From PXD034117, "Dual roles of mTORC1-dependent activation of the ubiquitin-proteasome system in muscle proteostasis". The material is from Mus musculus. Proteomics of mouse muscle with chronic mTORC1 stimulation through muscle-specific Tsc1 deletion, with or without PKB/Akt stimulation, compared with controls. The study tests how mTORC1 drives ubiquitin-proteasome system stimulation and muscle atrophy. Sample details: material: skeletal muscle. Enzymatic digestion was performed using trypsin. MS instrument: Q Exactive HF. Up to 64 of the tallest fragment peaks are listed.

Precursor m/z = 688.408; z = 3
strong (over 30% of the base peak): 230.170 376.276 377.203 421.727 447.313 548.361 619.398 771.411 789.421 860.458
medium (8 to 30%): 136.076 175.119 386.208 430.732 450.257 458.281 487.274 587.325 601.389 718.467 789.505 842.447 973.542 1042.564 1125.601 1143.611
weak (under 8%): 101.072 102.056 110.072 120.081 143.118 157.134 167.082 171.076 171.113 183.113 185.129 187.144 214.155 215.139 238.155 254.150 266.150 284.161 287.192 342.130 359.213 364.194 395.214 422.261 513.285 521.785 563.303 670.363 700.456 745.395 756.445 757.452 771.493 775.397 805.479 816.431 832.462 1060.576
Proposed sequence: [+229.1629]-EVETTALSTIAVATAK[+229.1629] (0.99)
Chemical formula: C85[13C]8H161N19[15N]2O30; Calculated mass: 2062.1927 Da; Share of listed intensity explained: 69%; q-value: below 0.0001; Protein match: Titin (Ttn, A2ASS6); Position in protein: 651-666; Taxon: Mus musculus; Precursor neutral mass: 2062.202 Da; Order not shown by the fragments: T9-I10
Marked peaks:
imm E 102.056
int. AV-CO 143.118
int. AL-CO 157.134
int. AV 171.113
int. AL 185.129
int. TI-CO 187.144
int. TI 215.139
tag ion 230.170
b1 359.213
y1 376.276
y2 447.313
b2 458.281
y3 548.361
b3 587.325
y4-H2O 601.389
y4 619.398
b4-H2O 670.363
y5-H2O 700.456
y5 718.467
b5-H2O 771.411
y6-H2O 771.493
b5 789.421
y6 789.505
a6 832.462
b6-H2O 842.447
b6 860.458
b7 973.542
b8-H2O 1042.564
b8 1060.576
b9-H2O 1143.611